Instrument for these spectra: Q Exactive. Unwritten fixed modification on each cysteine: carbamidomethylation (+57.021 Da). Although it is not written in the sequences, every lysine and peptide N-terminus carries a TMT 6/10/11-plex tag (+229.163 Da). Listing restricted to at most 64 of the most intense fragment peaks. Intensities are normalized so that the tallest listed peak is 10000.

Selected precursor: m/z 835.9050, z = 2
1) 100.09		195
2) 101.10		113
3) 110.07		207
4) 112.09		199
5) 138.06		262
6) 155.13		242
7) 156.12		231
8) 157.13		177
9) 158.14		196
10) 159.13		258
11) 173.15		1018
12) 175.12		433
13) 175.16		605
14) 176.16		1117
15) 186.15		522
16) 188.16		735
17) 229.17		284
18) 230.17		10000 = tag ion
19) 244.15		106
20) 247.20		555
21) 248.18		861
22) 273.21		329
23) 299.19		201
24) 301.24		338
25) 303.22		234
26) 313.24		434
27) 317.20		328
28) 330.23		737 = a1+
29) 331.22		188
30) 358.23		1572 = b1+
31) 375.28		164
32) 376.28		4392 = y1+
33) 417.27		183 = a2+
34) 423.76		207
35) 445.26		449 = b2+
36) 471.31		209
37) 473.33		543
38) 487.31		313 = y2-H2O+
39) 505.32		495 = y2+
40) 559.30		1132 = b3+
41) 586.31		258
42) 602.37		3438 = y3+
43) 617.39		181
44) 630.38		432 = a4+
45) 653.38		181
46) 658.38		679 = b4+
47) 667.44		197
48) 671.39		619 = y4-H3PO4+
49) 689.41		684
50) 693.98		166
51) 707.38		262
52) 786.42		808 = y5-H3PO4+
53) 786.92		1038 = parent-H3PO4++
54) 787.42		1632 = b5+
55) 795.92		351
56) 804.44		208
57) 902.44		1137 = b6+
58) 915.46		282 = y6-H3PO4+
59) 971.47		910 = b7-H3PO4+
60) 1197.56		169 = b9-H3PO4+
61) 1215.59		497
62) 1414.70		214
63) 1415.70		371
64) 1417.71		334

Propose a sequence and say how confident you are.
QSNVEDS(+79.97)PEK [almost certain, 99%]

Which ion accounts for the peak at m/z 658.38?
m/z 658.38 is due to b4+, that is, the first 4 residues (QSNV), charge 1+.